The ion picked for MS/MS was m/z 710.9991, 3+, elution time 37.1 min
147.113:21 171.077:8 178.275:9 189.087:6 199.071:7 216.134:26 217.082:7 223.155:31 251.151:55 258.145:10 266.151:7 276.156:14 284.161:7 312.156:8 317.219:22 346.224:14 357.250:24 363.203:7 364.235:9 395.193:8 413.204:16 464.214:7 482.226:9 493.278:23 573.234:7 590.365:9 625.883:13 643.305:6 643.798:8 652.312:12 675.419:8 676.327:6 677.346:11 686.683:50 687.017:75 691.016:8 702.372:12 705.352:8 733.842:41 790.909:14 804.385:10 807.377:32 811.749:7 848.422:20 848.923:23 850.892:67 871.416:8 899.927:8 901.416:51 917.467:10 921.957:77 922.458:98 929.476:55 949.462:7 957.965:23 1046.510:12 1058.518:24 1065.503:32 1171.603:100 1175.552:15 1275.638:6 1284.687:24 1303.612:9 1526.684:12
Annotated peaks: 147.113 is y1, 189.087 is a2, 199.071 is b2-H2O, 217.082 is b2, 258.145 is y2-H2O, 276.156 is y2, 312.156 is b3-H2O, 413.204 is b4-H2O, 643.305 is y10-H2O 2+, 643.798 is y10-NH3 2+, 652.312 is y10 2+, 676.327 is y5, 733.842 is y11 2+, 804.385 is y6, 807.377 is y12 2+, 850.892 is y13 2+, 901.416 is y14 2+, 917.467 is y7, 957.965 is y15 2+, 1046.510 is y8, 1175.552 is y9, 1303.612 is y10
Peptide: ESLTSFYQEEIQERDEK
Match probability: 99%
Other contenders: nothing close
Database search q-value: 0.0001; Neutral mass: 2129.975 Da

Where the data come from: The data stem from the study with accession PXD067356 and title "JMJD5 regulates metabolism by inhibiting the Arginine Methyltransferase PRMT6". Species listed for the study: Homo sapiens and Mus musculus. Peptides were produced with trypsin as the protease. Instrument: Orbitrap Fusion Lumos (fragmentation by HCD).